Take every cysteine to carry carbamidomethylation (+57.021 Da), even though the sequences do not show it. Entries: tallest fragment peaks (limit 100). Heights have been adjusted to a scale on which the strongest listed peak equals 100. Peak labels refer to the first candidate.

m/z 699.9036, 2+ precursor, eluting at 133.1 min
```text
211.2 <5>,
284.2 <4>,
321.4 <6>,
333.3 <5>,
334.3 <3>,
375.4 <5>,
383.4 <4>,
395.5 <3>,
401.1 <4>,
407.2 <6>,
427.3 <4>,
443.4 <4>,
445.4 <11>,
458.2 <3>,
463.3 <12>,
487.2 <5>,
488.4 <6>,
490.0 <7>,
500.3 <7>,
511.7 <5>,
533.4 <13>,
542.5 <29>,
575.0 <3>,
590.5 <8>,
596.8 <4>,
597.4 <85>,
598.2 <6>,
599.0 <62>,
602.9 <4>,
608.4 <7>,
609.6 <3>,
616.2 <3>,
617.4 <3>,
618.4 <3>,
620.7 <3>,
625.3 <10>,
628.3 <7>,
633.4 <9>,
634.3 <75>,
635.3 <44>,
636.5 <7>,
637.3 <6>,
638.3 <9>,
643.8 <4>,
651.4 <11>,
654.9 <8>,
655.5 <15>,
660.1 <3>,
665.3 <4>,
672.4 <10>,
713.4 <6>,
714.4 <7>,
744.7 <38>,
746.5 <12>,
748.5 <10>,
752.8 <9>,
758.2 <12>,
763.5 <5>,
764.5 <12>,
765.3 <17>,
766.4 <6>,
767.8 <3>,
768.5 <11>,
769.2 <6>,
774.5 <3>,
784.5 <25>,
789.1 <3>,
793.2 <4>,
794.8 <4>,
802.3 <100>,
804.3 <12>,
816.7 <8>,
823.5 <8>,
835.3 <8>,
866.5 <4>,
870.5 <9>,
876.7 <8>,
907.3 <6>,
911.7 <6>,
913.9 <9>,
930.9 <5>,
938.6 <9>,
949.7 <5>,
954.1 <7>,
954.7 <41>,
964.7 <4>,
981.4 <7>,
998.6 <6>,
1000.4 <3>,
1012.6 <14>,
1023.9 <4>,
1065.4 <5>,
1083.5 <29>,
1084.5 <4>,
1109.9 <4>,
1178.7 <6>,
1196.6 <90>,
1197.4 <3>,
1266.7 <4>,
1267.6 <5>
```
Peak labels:
- b5-18, 427.3
- b5, 445.4
- y5, 500.3
- b6, 542.5
- y6, 597.4
- y6 isotope, 598.2
- b7-17, 638.3
- b7, 655.5
- y7, 744.7
- b8-18, 784.5
- b8, 802.3
- y9, 954.7
- b10, 1012.6
- b11, 1083.5
- b11 isotope, 1084.5
- b12-18, 1178.7
- b12, 1196.6
- b12 isotope, 1197.4
Suggested sequence: ASATNPLFPLAIAL - very high, 99%
Mods: none
Molecular formula: C66H107N15O18
Calculated mass: 1397.7919 Da
Share of listed intensity explained: 43%
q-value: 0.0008
Specificity: one end was not made by the enzyme
Order taken from the database: A1-N5, A13-L14

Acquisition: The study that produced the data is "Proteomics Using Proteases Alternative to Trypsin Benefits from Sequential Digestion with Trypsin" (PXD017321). organism=Schizosaccharomyces pombe OY26. The sample: strain: oy26; material: whole cell lysate; extract: in-gel digest with AspN. The proteins had been digested by Asp-N. Setup: LTQ Orbitrap Elite, CID. Fragment masses are of low resolution, good to about 0.5 m/z.